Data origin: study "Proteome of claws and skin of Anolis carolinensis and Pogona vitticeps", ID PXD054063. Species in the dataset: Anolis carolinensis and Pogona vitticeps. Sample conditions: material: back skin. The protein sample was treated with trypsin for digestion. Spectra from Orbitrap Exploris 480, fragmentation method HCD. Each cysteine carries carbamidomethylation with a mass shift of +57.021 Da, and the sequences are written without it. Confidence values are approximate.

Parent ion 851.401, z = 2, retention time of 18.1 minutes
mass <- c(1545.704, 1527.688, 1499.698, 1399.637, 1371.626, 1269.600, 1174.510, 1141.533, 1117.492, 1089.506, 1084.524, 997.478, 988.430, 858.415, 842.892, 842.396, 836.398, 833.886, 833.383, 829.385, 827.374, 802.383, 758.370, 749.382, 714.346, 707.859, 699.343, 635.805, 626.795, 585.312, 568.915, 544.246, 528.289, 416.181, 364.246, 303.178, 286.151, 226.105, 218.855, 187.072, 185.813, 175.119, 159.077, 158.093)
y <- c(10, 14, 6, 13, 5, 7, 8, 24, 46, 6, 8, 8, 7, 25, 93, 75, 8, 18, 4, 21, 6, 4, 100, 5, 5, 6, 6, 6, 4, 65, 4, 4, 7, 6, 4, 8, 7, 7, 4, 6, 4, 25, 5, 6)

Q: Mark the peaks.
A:
| m/z | ion |
|---|---|
| 175.119 | y1 +R |
| 303.178 | y3 +GA |
| 528.289 | y5 +PQ |
| 585.312 | y6 +G |
| 714.346 | y7 +E |
| 858.415 | y9 +GS |
| 758.370 | y16++ |
| 187.072 | b2 +GE |
| 416.181 | b5 +TGA |
| 544.246 | b6 +Q |
| 1117.492 | b12 |
| 1174.510 | b13 +G |
| 1399.637 | b15 +PQ |
| 1527.688 | b17 +GA |
| 158.093 | y1-NH3 |
| 286.151 | y3-NH3 |
| 997.478 | y10-NH3 |
| 1084.524 | y11-NH3 |
| 1141.533 | y12-NH3 |
| 1269.600 | y13-NH3 |
| 699.343 | y15-NH3++ |
| 827.374 | b9-NH3 |
| 159.077 | a2 |
| 1371.626 | a15 |
| 1499.698 | a17 |
| 842.396 | parent-H2O++ |
| 842.892 | parent-NH3++ |

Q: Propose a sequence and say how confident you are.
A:
* GETGAQGSRGSEGPQGAR - 99%

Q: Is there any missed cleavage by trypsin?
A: The chain stayed uncut after R9, which makes 1.

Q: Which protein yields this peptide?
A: Collagen type I alpha 1 chain (COL1A1, G1KDW3, Anolis carolinensis), residues 339 to 356; number of other genes with the same peptide: 1.

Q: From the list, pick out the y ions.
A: y1, y3, y5, y6, y7, y9 and y16.

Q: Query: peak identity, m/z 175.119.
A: The annotation at m/z 175.119 is y1, which stands for the last residue (R), charge 1+.